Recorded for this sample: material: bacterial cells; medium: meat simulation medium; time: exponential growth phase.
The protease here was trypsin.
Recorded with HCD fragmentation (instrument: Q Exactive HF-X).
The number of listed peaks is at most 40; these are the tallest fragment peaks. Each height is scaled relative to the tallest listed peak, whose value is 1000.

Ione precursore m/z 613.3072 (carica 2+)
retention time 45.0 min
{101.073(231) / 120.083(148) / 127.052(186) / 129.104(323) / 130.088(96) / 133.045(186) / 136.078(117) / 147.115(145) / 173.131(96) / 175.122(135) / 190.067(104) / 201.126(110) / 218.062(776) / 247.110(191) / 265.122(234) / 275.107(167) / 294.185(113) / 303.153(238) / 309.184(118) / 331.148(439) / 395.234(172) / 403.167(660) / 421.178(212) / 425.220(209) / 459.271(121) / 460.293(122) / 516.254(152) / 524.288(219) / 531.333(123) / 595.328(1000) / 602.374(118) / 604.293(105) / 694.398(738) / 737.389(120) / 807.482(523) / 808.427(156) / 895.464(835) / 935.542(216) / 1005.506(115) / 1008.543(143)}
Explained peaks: y1+ = 147.115 | y2+ = 294.185 | y3+ = 395.234 | y6+ = 737.389 | y7+ = 808.427 | y8+ = 895.464 | y9+ = 1008.543 | b2+ = 218.062 | b3+ = 331.148 | y1-H2O+ = 129.104 | y1-NH3+ = 130.088 | y10-H2O++ = 524.288 | a1+ = 133.045 | a2+ = 190.067 | a3+ = 303.153 | Imm-F = 120.083
Putative IDs:
#1 C(cam)GISANDLTFK - confident, 99%
Modified residues: carbamidomethylation on C1 | Molecular formula: C52H84N14O18S | Precursor error: +15.5 ppm | Matched intensity: 41% | Bond coverage: 7 of 10 | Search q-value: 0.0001 | Stretches of unproven order: C1-G2, N6-L8